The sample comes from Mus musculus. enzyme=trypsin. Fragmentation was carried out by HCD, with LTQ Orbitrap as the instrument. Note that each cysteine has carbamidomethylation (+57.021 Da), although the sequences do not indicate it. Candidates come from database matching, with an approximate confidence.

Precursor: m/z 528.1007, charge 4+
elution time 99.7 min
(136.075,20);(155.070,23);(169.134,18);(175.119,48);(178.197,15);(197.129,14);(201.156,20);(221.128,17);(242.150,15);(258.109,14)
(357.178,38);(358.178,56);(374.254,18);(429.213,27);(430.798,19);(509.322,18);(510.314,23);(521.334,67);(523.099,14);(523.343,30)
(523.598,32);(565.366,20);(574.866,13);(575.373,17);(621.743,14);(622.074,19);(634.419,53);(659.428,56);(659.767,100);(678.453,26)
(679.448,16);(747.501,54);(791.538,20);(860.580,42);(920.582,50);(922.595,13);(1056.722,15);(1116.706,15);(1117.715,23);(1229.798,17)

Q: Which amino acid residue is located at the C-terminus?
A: Arginine, R.

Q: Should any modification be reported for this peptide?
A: Yes, it carries a deuterated dimethyl label on the N-terminus, a deuterated dimethyl label on K5 and a deuterated dimethyl label on K15.

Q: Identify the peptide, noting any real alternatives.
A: [Dimethyl:2H(4)]-TLQYK[Dimethyl:2H(4)]LLEPVLLLGK[Dimethyl:2H(4)]ER (prob. 90%)

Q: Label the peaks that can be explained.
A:
136.08,imm(Y)
175.12,y1
374.25,y6 2+
430.80,y7 2+
521.33,y4
523.60,precursor-H2O 4+
565.37,int LQYK[Dimethyl:2H(4)]
621.74,y15 3+
622.07,y15 3+ M+1
634.42,y5
659.43,y16 3+
659.77,y16 3+ M+1
747.50,y6
860.58,y7
1056.72,y9

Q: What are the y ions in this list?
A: y1, y4, y5, y6, y7, y9, y15 and y16.

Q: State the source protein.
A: Small ribosomal subunit protein uS9 (Rps16, P14131), residues 46 to 62.

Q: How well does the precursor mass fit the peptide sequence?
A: The mass error is +0.5 ppm, as the calculated m/z is 528.1004.